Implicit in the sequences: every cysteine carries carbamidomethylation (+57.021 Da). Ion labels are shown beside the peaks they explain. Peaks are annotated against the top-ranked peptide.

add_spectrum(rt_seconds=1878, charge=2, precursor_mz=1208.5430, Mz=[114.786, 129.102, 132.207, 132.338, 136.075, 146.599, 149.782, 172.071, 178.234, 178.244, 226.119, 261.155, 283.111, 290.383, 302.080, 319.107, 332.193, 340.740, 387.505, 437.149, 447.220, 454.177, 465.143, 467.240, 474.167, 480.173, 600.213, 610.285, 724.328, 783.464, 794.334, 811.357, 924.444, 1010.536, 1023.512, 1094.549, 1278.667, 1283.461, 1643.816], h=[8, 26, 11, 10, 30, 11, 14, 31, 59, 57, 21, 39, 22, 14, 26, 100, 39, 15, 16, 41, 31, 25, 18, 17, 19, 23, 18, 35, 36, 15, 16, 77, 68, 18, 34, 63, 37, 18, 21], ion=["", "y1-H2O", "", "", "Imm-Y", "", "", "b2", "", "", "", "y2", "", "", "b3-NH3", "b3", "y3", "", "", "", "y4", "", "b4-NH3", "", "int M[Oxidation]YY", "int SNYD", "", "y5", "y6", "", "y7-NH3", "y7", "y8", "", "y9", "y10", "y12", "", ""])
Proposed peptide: GNM[Oxidation]YYENSYALAVLSNYDANK, probability 0.99
Mods: oxidation on M3; Formula: C106H154N26O37S; Calculated mass: 2415.0689 Da; Error: +1.1 ppm; Share of listed intensity explained: 63%; Bonds covered: 12 of 20; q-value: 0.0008; Source protein: Epidermal growth factor receptor (EGFR, P00533); Organism: Homo sapiens; Order not shown by the fragments: G1-N2, Y4-Y9, A10-L11, N20-K21

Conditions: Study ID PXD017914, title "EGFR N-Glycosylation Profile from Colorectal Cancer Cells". Organism of origin: Homo sapiens. Digested with trypsin. MS2 spectra: HCD, acquired on Orbitrap Fusion.